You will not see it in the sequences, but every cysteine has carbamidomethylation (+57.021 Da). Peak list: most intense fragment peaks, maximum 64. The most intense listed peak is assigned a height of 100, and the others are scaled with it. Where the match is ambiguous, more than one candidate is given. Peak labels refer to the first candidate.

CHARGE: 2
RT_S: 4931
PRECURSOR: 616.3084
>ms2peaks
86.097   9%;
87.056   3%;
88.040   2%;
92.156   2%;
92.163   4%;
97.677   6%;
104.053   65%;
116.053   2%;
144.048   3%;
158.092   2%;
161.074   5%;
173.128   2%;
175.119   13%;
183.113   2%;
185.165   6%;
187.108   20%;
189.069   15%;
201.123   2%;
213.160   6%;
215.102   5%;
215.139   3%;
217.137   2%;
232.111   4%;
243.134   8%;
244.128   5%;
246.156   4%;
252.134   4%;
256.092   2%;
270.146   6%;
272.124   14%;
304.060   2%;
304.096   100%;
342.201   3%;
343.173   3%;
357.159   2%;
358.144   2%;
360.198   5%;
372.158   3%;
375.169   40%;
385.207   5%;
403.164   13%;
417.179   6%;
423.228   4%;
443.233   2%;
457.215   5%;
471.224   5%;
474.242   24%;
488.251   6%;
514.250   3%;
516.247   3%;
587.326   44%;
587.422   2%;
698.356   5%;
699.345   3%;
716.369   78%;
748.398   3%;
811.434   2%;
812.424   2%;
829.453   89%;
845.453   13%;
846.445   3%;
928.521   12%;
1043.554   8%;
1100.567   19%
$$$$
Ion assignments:
175.119	y(1)
246.156	y(2)
360.198	y(3)
474.242	y(4)
587.326	y(5)
716.369	y(6)
829.453	y(7)
928.521	y(8)
1043.554	y(9)
1100.567	y(10)
189.069	b(2)
304.096	b(3)
403.164	b(4)
516.247	b(5)
158.092	y(1)-NH3
343.173	y(3)-NH3
457.215	y(4)-NH3
698.356	y(6)-H2O
699.345	y(6)-NH3
811.434	y(7)-H2O
812.424	y(7)-NH3
161.074	a(2)
375.169	a(4)
488.251	a(5)
185.165	int(VL-CO)
187.108	int(DV-CO)
213.160	int(VL)
215.102	int(DV)
215.139	int(LE-CO)
243.134	int(LE)
272.124	int(GDV)
342.201	int(VLE)
385.207	int(GDVL)
86.097	imm L/I
87.056	imm N
88.040	imm D
104.053	imm M
Ranking: {"MGDVLEINNAR": "99%"}
Formula: C50H86N16O18S
Calculated monoisotopic mass: 1230.6027 Da
Matched intensity: 87%
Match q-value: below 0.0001
Taxon: Leishmania tarentolae
Residues the ladder does not order: none

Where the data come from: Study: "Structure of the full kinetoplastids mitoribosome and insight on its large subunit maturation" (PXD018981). Species in the dataset: Leishmania tarentolae and Trypanosoma cruzi cruzi. Peptides were generated by digestion with trypsin. Precursors were fragmented using HCD; instrument: Q Exactive.